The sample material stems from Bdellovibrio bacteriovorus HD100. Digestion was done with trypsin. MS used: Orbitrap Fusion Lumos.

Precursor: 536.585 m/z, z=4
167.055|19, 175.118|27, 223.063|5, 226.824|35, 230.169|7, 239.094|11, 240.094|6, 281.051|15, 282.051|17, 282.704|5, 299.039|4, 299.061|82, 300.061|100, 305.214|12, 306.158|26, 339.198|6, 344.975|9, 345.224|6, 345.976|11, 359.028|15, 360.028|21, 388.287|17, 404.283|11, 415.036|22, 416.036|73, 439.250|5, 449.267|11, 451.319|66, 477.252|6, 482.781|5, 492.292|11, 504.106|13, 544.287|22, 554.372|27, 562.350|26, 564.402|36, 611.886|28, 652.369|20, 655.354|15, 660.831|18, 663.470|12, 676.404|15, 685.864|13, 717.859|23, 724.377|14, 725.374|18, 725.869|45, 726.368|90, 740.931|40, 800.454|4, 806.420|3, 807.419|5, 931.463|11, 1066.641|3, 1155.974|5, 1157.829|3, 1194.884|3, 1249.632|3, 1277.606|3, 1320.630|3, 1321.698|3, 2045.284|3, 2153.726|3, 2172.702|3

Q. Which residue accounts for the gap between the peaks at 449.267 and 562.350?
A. A gap of 113.083 fits leucine or isoleucine (L/I), residue mass 113.084.

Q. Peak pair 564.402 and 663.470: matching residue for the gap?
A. The step is 99.068; valine (V) has residue mass 99.068 and matches it.

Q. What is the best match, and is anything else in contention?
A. (+304.21)-GSLLK(+304.21)DEEVIK(+304.21) (prob. 99%)

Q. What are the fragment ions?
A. y1+ 451.319 | y2+ 564.402 | y2++ 282.704 | y3+ 663.470 | b2+ 449.267 | b3+ 562.350 | b5++ 554.372 | b6++ 611.886 | b7++ 676.404 | b8++ 740.931 | internal K(+304.21)DEE 806.420 | intact tag 305.214

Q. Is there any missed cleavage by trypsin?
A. 1 in total, after K5.